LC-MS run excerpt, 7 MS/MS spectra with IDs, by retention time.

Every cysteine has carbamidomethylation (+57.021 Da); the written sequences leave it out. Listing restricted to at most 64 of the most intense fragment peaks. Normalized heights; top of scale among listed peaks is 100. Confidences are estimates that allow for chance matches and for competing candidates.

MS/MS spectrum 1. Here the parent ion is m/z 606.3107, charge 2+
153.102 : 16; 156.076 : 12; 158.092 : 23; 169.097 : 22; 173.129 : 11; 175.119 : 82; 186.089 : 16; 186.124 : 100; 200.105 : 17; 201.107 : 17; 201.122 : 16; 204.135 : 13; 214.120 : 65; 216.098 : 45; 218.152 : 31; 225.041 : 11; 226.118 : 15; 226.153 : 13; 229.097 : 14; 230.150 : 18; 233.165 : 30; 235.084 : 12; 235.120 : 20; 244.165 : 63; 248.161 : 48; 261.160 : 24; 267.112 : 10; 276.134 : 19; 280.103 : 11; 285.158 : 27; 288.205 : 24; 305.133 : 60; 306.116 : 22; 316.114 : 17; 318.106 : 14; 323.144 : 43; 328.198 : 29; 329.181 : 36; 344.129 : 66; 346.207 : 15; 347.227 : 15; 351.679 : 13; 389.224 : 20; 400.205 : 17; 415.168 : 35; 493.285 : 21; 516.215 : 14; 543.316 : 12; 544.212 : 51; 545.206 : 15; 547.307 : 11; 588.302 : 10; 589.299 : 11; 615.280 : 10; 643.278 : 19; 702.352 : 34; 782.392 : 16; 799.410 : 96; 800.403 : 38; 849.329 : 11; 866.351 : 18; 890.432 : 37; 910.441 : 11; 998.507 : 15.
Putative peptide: NVAQPPASSQGR
Assignment confidence: good, 90%
Chemical formula: C49H82N18O18; Explained intensity: 30%; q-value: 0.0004; Protein: Protein lin-28 homolog B (LIN28B, Q6ZN17)
Marked peaks: y1-NH3 (158.092) | y1 (175.119) | a2 (186.124) | b2 (214.120) | b3 (285.158) | y7++ (351.679) | y8++ (400.205) | b6-H2O (589.299) | y7 (702.352) | y8-NH3 (782.392) | y8 (799.410) | y9-NH3 (910.441) | y10 (998.507)
Probable second peptide in the scan: ANHPMDAEVTK (2+), giving b2 (186.089) | y2 (248.161) | y3 (347.227) | y5 (547.307) | b8 (866.351) | y8 (890.432)

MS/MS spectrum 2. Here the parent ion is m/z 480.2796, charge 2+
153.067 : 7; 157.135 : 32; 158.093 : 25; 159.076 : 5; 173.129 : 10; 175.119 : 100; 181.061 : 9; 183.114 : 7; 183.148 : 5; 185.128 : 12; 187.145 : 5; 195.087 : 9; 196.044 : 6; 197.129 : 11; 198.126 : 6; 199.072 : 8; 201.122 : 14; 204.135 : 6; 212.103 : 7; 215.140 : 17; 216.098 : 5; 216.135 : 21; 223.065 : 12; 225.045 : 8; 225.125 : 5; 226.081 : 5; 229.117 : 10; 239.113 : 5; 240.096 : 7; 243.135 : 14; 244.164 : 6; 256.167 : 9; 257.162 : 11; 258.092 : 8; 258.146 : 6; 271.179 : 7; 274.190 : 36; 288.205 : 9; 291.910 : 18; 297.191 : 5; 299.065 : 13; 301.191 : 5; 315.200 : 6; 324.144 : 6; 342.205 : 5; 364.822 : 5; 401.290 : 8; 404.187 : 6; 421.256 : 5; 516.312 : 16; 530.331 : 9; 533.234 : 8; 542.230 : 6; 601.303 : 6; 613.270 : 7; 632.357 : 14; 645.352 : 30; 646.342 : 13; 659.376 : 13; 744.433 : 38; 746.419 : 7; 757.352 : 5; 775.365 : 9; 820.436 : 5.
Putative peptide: SKVELEVR
Assignment confidence: firm, 98%
Chemical formula: C41H74N12O14; Explained intensity: 40%; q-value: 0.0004; Protein: Integrin beta-3 (ITGB3, P05106)
Marked peaks: y1-NH3 (158.093) | y1 (175.119) | b2-H2O (198.126) | b2 (216.135) | y2-NH3 (257.162) | y2 (274.190) | b3-H2O (297.191) | b3 (315.200) | internal VEL (342.205) | y4 (516.312) | y5 (645.352) | y6 (744.433)

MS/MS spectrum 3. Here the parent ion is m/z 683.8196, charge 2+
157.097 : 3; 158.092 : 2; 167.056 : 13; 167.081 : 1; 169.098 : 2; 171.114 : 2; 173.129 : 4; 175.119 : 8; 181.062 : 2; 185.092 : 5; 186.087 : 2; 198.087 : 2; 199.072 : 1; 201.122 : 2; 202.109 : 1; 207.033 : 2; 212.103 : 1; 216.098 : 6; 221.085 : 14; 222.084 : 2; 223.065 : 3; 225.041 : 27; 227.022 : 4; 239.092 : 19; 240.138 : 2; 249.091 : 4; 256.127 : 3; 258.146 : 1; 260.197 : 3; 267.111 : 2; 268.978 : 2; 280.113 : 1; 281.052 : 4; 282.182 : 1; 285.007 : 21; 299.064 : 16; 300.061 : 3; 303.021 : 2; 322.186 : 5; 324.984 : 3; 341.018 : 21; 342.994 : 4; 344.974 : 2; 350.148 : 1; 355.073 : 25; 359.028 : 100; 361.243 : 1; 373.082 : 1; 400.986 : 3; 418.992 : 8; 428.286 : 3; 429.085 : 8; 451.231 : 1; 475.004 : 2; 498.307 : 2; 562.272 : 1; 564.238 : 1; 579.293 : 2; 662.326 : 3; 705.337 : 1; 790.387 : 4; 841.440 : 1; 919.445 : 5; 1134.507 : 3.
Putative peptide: M[Oxidation]TNYDVEHTIK
Assignment confidence: good, 90%
Chemical formula: C58H91N15O21S; Explained intensity: 4%; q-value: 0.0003; Protein: Annexin A6 (ANXA6, P08133)
Marked peaks: b2-CH4SO (185.092) | b2 (249.091) | y2 (260.197) | y3 (361.243) | y4 (498.307) | y7 (841.440)

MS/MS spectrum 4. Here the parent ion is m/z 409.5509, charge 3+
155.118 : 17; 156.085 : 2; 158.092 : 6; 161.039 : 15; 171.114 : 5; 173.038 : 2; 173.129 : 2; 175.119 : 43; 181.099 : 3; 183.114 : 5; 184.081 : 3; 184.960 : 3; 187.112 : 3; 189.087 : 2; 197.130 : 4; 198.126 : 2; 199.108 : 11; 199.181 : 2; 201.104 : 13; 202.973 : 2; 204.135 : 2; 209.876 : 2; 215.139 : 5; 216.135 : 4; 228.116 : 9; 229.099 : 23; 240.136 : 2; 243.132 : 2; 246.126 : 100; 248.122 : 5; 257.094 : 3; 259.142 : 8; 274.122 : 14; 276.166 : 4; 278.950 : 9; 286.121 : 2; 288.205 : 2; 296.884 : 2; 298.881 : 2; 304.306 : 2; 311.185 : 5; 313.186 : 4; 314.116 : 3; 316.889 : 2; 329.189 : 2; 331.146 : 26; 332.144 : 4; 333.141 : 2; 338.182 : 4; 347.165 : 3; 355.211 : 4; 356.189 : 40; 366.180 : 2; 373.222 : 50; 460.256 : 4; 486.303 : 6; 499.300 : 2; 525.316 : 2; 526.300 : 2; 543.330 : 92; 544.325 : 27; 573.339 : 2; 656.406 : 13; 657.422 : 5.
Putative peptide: DLPAIQESPTR
Assignment confidence: good, 85%
Chemical formula: C52H87N15O19; Explained intensity: 25%; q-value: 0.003; Protein: Regulator of G-protein signaling 3 (RGS3, P49796)
Marked peaks: y1-NH3 (158.092) | y1 (175.119) | y3++ (187.112) | y2-NH3 (259.142) | y2 (276.166) | internal AIQ (313.186) | y3-H2O (355.211) | y3-NH3 (356.189) | y3 (373.222) | y4 (460.256)

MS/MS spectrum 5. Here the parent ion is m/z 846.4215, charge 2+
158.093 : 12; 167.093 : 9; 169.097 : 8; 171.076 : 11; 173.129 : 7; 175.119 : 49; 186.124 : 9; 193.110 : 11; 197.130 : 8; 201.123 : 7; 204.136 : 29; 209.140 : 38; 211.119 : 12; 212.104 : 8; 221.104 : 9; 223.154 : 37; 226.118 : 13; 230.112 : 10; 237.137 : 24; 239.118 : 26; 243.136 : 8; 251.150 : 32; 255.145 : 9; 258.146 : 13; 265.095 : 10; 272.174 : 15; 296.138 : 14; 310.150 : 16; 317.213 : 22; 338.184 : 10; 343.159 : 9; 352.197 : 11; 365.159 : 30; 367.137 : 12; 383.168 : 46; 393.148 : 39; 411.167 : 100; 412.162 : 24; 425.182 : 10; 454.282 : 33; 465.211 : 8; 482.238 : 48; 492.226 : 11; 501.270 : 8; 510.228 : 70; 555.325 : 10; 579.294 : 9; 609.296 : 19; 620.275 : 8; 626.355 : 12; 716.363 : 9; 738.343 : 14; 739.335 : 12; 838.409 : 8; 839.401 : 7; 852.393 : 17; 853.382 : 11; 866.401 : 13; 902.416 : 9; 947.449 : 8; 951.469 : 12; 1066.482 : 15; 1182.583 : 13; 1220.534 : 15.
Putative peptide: DGTHVVENVDATHIGK
Assignment confidence: firm, 99%
Chemical formula: C71H114N22O26; Explained intensity: 50%; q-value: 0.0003; Protein: Coagulation factor XIII A chain (F13A1, P00488)
Marked peaks: y2-H2O (186.124) | y2 (204.136) | internal GTH (296.138) | internal ATH (310.150) | y3 (317.213) | internal THV (338.184) | internal THI (352.197) | a4 (383.168) | b4-H2O (393.148) | b4 (411.167) | internal DATH (425.182) | y4 (454.282) | a5 (482.238) | b5-H2O (492.226) | b5 (510.228) | y5 (555.325) | b6 (609.296) | y6 (626.355) | b7 (738.343) | b8 (852.393) | b9 (951.469) | b10 (1066.482) | b12-H2O (1220.534)

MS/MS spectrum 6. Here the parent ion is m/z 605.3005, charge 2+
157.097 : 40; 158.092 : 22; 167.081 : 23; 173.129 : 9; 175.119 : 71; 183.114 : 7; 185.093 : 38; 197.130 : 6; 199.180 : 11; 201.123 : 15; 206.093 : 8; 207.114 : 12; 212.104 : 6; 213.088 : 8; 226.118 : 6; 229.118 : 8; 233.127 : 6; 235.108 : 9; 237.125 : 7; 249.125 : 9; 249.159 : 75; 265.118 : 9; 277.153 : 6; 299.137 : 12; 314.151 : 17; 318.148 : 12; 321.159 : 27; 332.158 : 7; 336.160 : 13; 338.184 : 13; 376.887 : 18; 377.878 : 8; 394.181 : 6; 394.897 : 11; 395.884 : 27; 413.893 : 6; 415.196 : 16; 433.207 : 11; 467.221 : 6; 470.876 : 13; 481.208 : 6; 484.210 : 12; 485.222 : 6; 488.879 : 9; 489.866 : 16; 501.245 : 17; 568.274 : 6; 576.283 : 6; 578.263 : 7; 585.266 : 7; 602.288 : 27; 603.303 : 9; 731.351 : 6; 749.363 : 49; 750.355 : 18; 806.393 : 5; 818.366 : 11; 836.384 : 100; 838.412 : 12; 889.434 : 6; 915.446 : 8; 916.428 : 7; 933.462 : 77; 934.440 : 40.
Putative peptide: IYPSFTYYR
Assignment confidence: firm, 99%
Chemical formula: C60H80N12O15; Explained intensity: 65%; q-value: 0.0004
Marked peaks: internal PS-CO (157.097) | y1-NH3 (158.092) | internal PS-H2O (167.081) | y1 (175.119) | internal PS (185.093) | internal SF-CO (207.114) | internal SF (235.108) | internal TY-CO (237.125) | internal FT (249.125) | a2 (249.159) | internal TY (265.118) | b2 (277.153) | internal PSF-H2O (314.151) | y2-NH3 (321.159) | internal PSF (332.158) | y2 (338.184) | internal PSFT (433.207) | y7++ (467.221) | y3-NH3 (484.210) | y3 (501.245) | y4-NH3 (585.266) | y4 (602.288) | y5-H2O (731.351) | y5 (749.363) | y6 (836.384) | y7-H2O (915.446) | y7-NH3 (916.428) | y7 (933.462)

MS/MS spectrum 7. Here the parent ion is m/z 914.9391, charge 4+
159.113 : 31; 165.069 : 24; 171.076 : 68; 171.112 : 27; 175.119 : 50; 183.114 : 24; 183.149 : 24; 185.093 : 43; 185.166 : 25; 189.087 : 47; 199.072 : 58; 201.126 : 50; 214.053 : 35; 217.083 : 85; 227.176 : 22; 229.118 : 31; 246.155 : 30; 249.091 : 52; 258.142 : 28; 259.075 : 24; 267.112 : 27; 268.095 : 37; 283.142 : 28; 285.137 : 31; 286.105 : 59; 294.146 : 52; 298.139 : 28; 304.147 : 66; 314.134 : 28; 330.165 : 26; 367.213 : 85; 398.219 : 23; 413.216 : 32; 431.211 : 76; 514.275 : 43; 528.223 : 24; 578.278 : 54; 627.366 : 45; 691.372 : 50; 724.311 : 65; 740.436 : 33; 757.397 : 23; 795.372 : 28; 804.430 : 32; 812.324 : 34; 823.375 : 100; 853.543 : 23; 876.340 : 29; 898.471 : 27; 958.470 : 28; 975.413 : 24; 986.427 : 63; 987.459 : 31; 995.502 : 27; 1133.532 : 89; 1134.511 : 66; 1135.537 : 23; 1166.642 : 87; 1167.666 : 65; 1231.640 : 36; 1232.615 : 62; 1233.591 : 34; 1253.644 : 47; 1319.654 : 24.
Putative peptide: TDCPIHVYFVLDTSESVTM[Oxidation]QSPTDILLFHM[Oxidation]K
Assignment confidence: good, 90%
Chemical formula: C162H250N38O52S3; Explained intensity: 35%; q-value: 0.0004; Protein: Collagen alpha-2(VI) chain (COL6A2, P12110)
Marked peaks: a2 (189.087) | b2-H2O (199.072) | b2 (217.083) | y2 (294.146) | internal PTD (314.134) | internal LDT (330.165) | y3-CH4SO (367.213) | internal LFH (398.219) | y3 (431.211) | y4-CH4SO (514.275) | y4 (578.278) | y5-CH4SO (627.366) | y5 (691.372) | b6 (724.311) | y6 (804.430) | b7 (823.375) | b8 (986.427)

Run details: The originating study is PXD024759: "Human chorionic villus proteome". Species: Homo sapiens. Sample details: material: chorionic villus. The digest was prepared with trypsin. Acquired on Q Exactive.